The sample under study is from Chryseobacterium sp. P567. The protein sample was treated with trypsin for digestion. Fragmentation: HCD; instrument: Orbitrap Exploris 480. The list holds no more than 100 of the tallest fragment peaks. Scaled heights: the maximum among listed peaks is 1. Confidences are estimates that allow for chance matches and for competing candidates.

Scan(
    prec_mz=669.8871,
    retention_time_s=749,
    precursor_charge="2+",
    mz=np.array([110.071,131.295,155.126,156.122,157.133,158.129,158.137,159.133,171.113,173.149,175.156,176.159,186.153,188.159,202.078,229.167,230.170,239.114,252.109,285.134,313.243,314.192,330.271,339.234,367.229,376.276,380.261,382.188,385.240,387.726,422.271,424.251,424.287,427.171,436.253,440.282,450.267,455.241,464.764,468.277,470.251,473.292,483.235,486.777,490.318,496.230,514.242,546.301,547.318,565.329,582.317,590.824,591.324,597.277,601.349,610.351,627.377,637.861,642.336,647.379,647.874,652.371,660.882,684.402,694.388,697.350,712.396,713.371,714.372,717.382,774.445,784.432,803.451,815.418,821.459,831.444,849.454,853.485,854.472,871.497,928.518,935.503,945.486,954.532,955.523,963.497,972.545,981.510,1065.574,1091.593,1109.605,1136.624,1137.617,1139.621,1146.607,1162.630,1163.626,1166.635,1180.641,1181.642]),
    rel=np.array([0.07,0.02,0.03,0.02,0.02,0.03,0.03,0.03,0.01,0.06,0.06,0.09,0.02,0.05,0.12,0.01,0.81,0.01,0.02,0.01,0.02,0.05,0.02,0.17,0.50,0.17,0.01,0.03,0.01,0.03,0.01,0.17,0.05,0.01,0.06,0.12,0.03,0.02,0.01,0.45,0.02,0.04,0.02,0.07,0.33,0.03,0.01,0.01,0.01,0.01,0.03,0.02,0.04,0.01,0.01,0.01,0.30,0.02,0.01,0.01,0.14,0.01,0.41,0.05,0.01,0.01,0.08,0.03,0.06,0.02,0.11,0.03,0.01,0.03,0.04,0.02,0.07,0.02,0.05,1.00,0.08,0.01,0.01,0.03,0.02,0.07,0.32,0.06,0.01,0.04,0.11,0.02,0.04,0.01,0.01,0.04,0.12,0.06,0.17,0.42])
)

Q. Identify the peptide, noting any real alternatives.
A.
1. (+229.16)-HTPFHNK(+229.16) (prob. 99%)

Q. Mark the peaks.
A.
- 110.071: imm H
- 230.170: tag ion
- 252.109: internal HN
- 285.134: internal FH
- 339.234: a1
- 367.229: b1
- 376.276: y1
- 382.188: internal PFH
- 387.726: y4++
- 436.253: y5++
- 440.282: a2
- 450.267: b2-H2O
- 468.277: b2
- 473.292: y2-NH3
- 483.235: internal TPFH
- 486.777: y6++
- 490.318: y2
- 496.230: internal PFHN
- 547.318: b3-H2O
- 565.329: b3
- 610.351: y3-NH3
- 627.377: y3
- 660.882: parent-H2O++
- 684.402: a4
- 694.388: b4-H2O
- 712.396: b4
- 774.445: y4
- 821.459: a5
- 831.444: b5-H2O
- 849.454: b5
- 854.472: y5-NH3
- 871.497: y5
- 935.503: a6
- 945.486: b6-H2O
- 954.532: y6-H2O
- 955.523: y6-NH3
- 963.497: b6
- 972.545: y6

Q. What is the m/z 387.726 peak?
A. You are looking at y4++ at m/z 387.726, which corresponds to the last 4 residues (FHNK), charge 2+.

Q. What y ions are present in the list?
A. y1, y2, y3, y4, y5 and y6.